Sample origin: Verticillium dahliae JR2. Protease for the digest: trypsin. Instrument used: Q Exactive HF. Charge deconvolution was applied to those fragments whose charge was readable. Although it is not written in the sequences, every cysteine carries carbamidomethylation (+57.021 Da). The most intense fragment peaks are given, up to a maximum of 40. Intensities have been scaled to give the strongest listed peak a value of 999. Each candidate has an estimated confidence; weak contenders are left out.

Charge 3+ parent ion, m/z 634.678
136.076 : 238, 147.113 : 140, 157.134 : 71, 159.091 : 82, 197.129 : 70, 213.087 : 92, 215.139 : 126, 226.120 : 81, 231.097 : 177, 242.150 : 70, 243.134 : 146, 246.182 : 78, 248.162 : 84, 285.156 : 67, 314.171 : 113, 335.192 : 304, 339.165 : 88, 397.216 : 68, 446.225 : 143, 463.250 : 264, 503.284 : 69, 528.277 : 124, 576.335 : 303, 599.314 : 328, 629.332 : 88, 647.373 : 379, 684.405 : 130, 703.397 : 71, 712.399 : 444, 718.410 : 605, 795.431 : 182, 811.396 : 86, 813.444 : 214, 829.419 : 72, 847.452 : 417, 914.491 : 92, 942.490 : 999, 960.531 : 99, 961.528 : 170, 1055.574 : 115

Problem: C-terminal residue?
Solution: Residue: lysine (K).

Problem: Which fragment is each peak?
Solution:
y1 147.113
y2 248.162
y3 335.192
y4 463.250
y5 576.335
y6 647.373
y7 718.410
y8 847.452
y9 960.531
b4 528.277
b5 599.314
b6 712.399
b7 813.444
b8 942.490
b9 1055.574
y4-17 446.225
b7-18 795.431
a6 684.405
a8 914.491
IT-18 internal 197.129
TE-18 internal 213.087
IT internal 215.139
TE internal 231.097
IQ internal 242.150
EL internal 243.134
EAI internal 314.171

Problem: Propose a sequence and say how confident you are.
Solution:
1. LREEAITELEAAIQSTK	firm

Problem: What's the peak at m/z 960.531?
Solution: m/z 960.531, ion y9, the last 9 residues (LEAAIQSTK), charge 1+.

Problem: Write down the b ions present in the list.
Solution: b4, b5, b6, b7, b8 and b9.